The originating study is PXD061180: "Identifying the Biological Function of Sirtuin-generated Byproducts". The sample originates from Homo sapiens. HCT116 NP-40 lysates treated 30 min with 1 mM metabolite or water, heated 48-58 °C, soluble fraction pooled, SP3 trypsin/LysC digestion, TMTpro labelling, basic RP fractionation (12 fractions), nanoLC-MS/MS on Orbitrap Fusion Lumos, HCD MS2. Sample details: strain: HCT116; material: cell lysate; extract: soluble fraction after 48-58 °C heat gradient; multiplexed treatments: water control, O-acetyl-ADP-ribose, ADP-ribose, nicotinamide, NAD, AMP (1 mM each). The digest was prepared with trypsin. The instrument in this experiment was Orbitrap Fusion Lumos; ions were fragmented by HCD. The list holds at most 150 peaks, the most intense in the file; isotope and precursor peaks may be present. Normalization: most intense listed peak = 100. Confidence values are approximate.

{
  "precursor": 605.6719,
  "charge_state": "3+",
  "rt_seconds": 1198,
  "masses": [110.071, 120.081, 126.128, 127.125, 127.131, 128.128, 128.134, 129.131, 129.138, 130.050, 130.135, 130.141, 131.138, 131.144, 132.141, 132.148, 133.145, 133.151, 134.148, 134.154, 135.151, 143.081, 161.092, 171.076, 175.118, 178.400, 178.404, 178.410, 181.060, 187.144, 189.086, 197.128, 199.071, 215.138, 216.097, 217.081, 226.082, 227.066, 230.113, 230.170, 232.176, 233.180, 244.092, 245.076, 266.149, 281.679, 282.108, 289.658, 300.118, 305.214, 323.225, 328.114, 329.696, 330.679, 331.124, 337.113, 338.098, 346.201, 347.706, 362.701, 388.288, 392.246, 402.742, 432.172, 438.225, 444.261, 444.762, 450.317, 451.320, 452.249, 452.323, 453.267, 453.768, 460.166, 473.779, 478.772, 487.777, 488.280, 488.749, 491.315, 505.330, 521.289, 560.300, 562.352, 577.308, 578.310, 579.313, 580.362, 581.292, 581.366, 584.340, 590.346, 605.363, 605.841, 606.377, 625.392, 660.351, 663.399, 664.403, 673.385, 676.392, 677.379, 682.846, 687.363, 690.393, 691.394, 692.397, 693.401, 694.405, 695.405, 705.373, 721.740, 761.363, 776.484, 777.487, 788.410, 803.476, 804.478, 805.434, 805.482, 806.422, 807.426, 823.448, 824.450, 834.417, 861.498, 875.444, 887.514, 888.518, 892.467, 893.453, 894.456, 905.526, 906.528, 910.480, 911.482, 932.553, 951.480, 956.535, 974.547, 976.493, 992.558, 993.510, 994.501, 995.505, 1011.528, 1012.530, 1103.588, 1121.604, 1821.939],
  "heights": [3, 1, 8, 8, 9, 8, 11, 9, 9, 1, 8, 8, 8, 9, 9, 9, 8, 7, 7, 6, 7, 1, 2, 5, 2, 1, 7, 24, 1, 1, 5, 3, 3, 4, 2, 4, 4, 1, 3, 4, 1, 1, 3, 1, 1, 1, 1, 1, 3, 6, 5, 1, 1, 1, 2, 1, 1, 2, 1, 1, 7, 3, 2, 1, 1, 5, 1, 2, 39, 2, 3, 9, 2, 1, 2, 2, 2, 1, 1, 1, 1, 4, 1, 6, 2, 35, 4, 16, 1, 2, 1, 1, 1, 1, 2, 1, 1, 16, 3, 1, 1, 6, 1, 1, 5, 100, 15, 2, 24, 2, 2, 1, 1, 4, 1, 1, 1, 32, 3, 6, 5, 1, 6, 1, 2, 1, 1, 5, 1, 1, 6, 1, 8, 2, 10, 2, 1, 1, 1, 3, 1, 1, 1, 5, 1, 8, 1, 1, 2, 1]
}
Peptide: [TMTpro]-SEGLITSENEK[TMTpro] (99%)
PTMs: a TMTpro tag on the N-terminus and a TMTpro tag on K11; Share of listed intensity explained: 80%; Bond coverage: 10 of 10; From protein: Tyrosine-protein phosphatase non-receptor type 12 (PTPN12, Q05209); Residues: 713-723; Residues whose order the peaks leave open: none
Identified fragments: [(691.394, "b4"), (451.320, "y1"), (578.310, "b3"), (804.478, "b5"), (694.405, "y3"), (580.362, "y2"), (663.399, "a4"), (692.397, "b4 iso1"), (128.134, "reporter ion"), (910.480, "y5"), (127.131, "reporter ion"), (131.144, "reporter ion"), (132.141, "reporter ion"), (132.148, "reporter ion"), (129.138, "reporter ion"), (129.131, "reporter ion"), (127.125, "reporter ion"), (133.145, "reporter ion"), (131.138, "reporter ion"), (128.128, "reporter ion"), (130.135, "reporter ion"), (905.526, "b6"), (1011.528, "y6"), (130.141, "reporter ion"), (126.128, "reporter ion"), (133.151, "reporter ion"), (134.148, "reporter ion"), (135.151, "reporter ion"), (677.379, "y3-NH3"), (893.453, "y5-NH3"), (562.352, "y2-H2O"), (823.448, "y4"), (134.154, "reporter ion"), (305.214, "whole tag"), (805.482, "b5 iso1"), (171.076, "int. TS-H2O"), (189.086, "int. TS"), (887.514, "b6-H2O"), (806.422, "y4-NH3"), (994.501, "y6-NH3"), (521.289, "b2"), (226.082, "int. EN-H2O"), (217.081, "int. SE"), (579.313, "b3 iso1"), (776.484, "a5"), (215.138, "int. IT"), (244.092, "int. EN"), (974.547, "b7-H2O"), (452.323, "y1 iso1"), (392.246, "b1"), (199.071, "int. SE-H2O"), (805.434, "y4-H2O"), (664.403, "a4 iso1"), (197.128, "int. IT-H2O"), (695.405, "y3 iso1"), (911.482, "y5 iso1"), (581.366, "y2 iso1"), (161.092, "int. TS-CO"), (906.528, "b6 iso1"), (331.124, "int. SEN"), (1121.604, "b8"), (693.401, "b4 iso2"), (216.097, "int. EN-CO"), (992.558, "b7"), (892.467, "y5-H2O"), (432.172, "int. TSEN"), (777.487, "a5 iso1"), (1103.588, "b8-H2O"), (673.385, "b4-H2O"), (347.706, "y3^2+"), (888.518, "b6-H2O iso1"), (560.300, "b3-H2O"), (995.505, "y6-NH3 iso1"), (676.392, "y3-H2O"), (1012.530, "y6 iso1"), (281.679, "y2-H2O^2+"), (993.510, "y6-H2O"), (187.144, "int. IT-CO"), (894.456, "y5-NH3 iso1"), (824.450, "y4 iso1"), (460.166, "int. SENE"), (807.426, "y4-NH3 iso1")]